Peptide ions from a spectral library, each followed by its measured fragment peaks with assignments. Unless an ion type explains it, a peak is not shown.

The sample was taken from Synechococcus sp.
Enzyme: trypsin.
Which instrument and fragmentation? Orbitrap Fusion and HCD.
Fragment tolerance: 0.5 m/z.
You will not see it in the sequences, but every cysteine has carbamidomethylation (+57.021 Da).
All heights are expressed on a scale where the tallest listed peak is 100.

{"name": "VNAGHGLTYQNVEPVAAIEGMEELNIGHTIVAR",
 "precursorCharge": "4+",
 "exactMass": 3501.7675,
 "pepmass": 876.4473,
 "peaks": [[136.1,20,"imm(Y)"],[175.2,19,"y1"],[214.1,31,"b2"],[246.3,41,"y2"],[342.1,21,"b4"],[345.2,19,"y3"],[521.4,51,"b10²⁺"],[536.3,24,"b6"],[559.4,30,"y5"],[621.4,23,"a7"],[628.0,40,"b12²⁺"],[649.5,24,"b7"],[676.4,20,"y12²⁺"],[692.5,25,"b13²⁺"],[707.7,21,"y20³⁺"],[732.5,21,"b8-H2O"],[741.3,36,"b14²⁺"],[750.4,33,"b8"],[753.4,100,"y7"],[754.5,49,"y7 iso1"],[770.8,31,"y14²⁺"],[826.1,20,"b16²⁺"],[866.6,42,"y8"],[891.5,29,"y16²⁺"],[895.5,22,"b9-H2O"],[918.4,20,"b18²⁺ or y17-H2O²⁺"],[927.2,36,"y17²⁺"],[962.9,33,"y18²⁺"],[980.7,79,"y9"],[981.8,37,"y9 iso1"],[1041.5,48,"b10"],[1060.9,50,"y20²⁺"],[1093.8,48,"y10"],[1094.7,21,"y10 iso1"],[1155.5,31,"b11"],[1222.8,47,"y11"],[1223.6,24,"y11 iso1"],[1351.7,36,"y12"],[1352.8,32,"y12 iso1"],[1383.8,27,"b13"],[1384.8,20,"b13 iso1"],[1669.0,21,"y15"]]}
How sure: 99%

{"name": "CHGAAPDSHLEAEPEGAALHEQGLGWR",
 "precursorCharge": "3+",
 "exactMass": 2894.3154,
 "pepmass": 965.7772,
 "peaks": [[175.2,10,"y1"],[298.1,100,"b2"],[337.1,13,"b3-H2O"],[355.2,43,"b3"],[418.3,17,"y3"],[426.2,40,"b4"],[467.2,49,"b9²⁺"],[491.8,43,"y8²⁺ or b14³⁺"],[497.3,41,"b5"],[498.3,13,"b5 iso1"],[523.8,29,"b10²⁺"],[584.0,16,"y10²⁺"],[588.4,61,"y5"],[589.2,22,"y5 iso1"],[623.9,27,"b12²⁺"],[688.4,12,"b13²⁺"],[709.3,10,"b7"],[716.5,44,"y6"],[717.4,18,"y6 iso1"],[761.0,74,"y14²⁺"],[796.3,36,"b8"],[797.4,9,"b8 iso1"],[827.4,9,"y7-H2O"],[845.5,67,"y7"],[846.4,32,"y7 iso1"],[861.1,18,"y16²⁺"],[982.5,96,"y8"],[983.5,44,"y8 iso1"],[1050.6,16,"y19²⁺"],[1095.6,34,"y9"],[1096.6,20,"y9 iso1"],[1151.8,10,"y21²⁺"],[1166.6,25,"y10"],[1167.8,10,"y10 iso1"],[1236.0,9,"y23²⁺"],[1237.7,18,"y11"],[1294.7,39,"y12"],[1295.7,21,"y12 iso1"],[1299.8,30,"y25²⁺"],[1375.7,23,"b13"],[1376.8,13,"b13 iso1"],[1423.7,14,"y13"],[1520.8,87,"y14"],[1521.8,65,"y14 iso1"],[1720.9,13,"y16"]]}
How sure: 99%

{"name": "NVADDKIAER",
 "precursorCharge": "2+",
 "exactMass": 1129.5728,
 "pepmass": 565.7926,
 "peaks": [[158.2,3,"y1-NH3"],[175.2,26,"y1"],[186.2,88,"a2"],[197.1,3,"b2-NH3"],[214.2,31,"b2"],[268.2,5,"b3-NH3"],[285.2,9,"b3"],[366.3,11,"y6²⁺"],[375.2,18,"y3"],[459.3,24,"y8²⁺"],[488.4,24,"y4"],[489.4,6,"y4 iso1"],[509.1,11,"y9²⁺"],[556.7,9,"parent-H2O²⁺"],[616.5,29,"y5"],[617.4,8,"y5 iso1"],[731.5,23,"y6"],[732.5,6,"y6 iso1"],[828.5,5,"y7-H2O"],[846.5,38,"y7"],[847.6,14,"y7 iso1"],[899.5,6,"y8-H2O"],[900.5,9,"y8-NH3"],[901.4,3,"y8-NH3 iso1"],[917.5,100,"y8"],[918.5,44,"y8 iso1"]]}
How sure: 99%

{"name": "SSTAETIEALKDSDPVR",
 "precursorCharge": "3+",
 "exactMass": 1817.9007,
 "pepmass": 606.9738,
 "peaks": [[147.1,23,"a2"],[175.1,35,"y1 or b2"],[258.1,18,"b3-H2O"],[347.2,13,"b4"],[354.3,8,"y3-NH3"],[371.3,100,"y3"],[372.3,11,"y3 iso1"],[408.8,6,"y7²⁺"],[476.4,5,"b5"],[486.3,4,"y4"],[500.9,8,"y9²⁺"],[556.4,9,"y10-H2O²⁺ or y5-NH3"],[565.4,11,"y10²⁺"],[573.4,18,"y5"],[574.4,7,"y5 iso1"],[621.9,7,"y11²⁺"],[672.6,15,"y12²⁺"],[688.4,26,"y6"],[689.3,12,"y6 iso1"],[737.1,17,"y13²⁺"],[772.5,15,"y14²⁺"],[816.6,23,"y7"],[817.5,7,"y7 iso1"],[929.5,16,"y8"],[930.4,9,"y8 iso1"],[1000.6,17,"y9"],[1001.6,8,"y9 iso1"],[1111.7,5,"y10-H2O"],[1129.6,29,"y10"],[1130.6,17,"y10 iso1"],[1242.8,7,"y11"],[1343.7,5,"y12"]]}
How sure: 99%